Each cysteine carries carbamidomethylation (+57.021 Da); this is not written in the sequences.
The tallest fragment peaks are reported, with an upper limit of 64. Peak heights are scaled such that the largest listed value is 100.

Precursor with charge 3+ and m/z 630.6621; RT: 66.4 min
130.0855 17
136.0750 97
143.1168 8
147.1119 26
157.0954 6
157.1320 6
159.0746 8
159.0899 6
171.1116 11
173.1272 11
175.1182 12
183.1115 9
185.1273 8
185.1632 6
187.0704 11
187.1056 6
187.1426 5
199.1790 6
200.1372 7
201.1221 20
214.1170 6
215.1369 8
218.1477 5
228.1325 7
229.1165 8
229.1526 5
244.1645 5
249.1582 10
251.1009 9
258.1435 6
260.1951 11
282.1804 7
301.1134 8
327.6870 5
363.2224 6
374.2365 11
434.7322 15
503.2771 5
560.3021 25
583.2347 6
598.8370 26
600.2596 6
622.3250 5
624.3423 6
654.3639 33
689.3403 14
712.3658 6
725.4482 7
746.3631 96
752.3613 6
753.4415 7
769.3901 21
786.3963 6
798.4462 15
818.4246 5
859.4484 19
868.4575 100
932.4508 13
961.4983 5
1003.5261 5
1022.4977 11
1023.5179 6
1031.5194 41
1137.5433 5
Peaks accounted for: {"147.11": "y(1) +K", "260.20": "y(2) +I", "374.24": "y(3) +N", "503.28": "y(4) +E", "560.30": "y(5) +G", "689.34": "y(6) +E", "746.36": "y(7) +G", "859.45": "y(8) +L", "1022.50": "y(9) +Y", "1137.54": "y(10) +N(deam)", "157.10": "b(2) +VG", "214.12": "b(3) +G", "654.36": "b(7)", "327.69": "b(7)++", "753.44": "b(8) +V", "868.46": "b(9) +N(deam)", "434.73": "b(9)++", "1031.52": "b(10) +Y", "130.09": "y(1)-NH3", "752.36": "y(14)-NH3++", "1003.53": "a(10)", "143.12": "VA-CO internal", "159.07": "GE-CO internal", "171.11": "VA internal", "187.07": "GE internal", "200.14": "NI-CO internal", "228.13": "NI internal", "301.11": "GEN internal", "136.08": "immonium Y"}
Possible identities:
1. VGGRVANVN(deam)YLGEGENIK - high, 99%
Precursor mass error: +0.1 ppm; Intensity explained: 68%; Backbone bonds with an ion: 13 of 17; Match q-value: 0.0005; Precursor neutral mass: 1888.964 Da; Order not shown by the fragments: V1-G2, R4-N7

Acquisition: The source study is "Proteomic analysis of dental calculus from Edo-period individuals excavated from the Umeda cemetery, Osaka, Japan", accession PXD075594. Recorded for this sample: organism: Homo sapiens; material: dental calculus (archaeological). The proteins underwent trypsin digestion. Data were collected with HCD fragmentation on Q Exactive Plus.